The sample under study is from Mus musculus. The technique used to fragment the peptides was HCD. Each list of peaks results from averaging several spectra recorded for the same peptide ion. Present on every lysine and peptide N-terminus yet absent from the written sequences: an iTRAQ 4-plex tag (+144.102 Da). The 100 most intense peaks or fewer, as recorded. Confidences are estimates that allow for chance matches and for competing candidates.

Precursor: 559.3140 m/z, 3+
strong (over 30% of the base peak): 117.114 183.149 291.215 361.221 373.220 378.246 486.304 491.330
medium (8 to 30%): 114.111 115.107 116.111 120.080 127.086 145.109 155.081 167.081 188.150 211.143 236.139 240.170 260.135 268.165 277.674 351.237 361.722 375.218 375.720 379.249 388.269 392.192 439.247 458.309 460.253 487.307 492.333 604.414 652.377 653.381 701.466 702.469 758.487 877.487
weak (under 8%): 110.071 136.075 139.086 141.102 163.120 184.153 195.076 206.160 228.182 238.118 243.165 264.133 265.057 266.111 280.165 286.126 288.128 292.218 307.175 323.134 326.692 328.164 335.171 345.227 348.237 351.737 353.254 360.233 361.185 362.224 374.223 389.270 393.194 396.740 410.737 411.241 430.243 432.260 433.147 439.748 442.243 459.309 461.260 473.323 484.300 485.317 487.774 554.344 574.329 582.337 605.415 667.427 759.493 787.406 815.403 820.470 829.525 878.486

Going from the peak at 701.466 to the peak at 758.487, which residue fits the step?
The gap is 57.021, which matches glycine (G), residue mass 57.021.

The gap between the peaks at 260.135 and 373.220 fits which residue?
A gap of 113.085 fits leucine or isoleucine (L/I), residue mass 113.084.

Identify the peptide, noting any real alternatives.
DLLPS(ph)PAGPILSK
Estimated probability: 99%

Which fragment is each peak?
491.330,y3
486.304,b3
378.246,y2
117.114,tag reporter
183.149,LP-28 internal
361.221,y2-17
291.215,y1
373.220,b2
155.081,GP internal
116.111,tag reporter
114.111,tag reporter
758.487,y6
458.309,a3
701.466,y5
604.414,y4
492.333,y3 iso1
115.107,tag reporter
487.307,b3 iso1
211.143,LP internal
877.487,b8-98
379.249,y2 iso1
351.237,y5^2+
260.135,b1
145.109,tag ion
268.165,GPI internal
127.086,GP-28 internal
702.469,y5 iso1
759.493,y6 iso1
829.525,y7
605.415,y4 iso1
374.223,b2 iso1
878.486,b8-98 iso1
292.218,y1 iso1
473.323,y3-18
459.309,a3 iso1
820.470,b7-98
345.227,a2
184.153,LP-28 internal iso1
360.233,y2-18
433.147,PS(ph)PA internal
351.737,y5^2+ iso1
362.224,y2-17 iso1
265.057,PS(ph) internal

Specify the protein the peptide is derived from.
AF4/FMR2 family member 4 (Aff4, Q9ESC8), residues 805 to 817.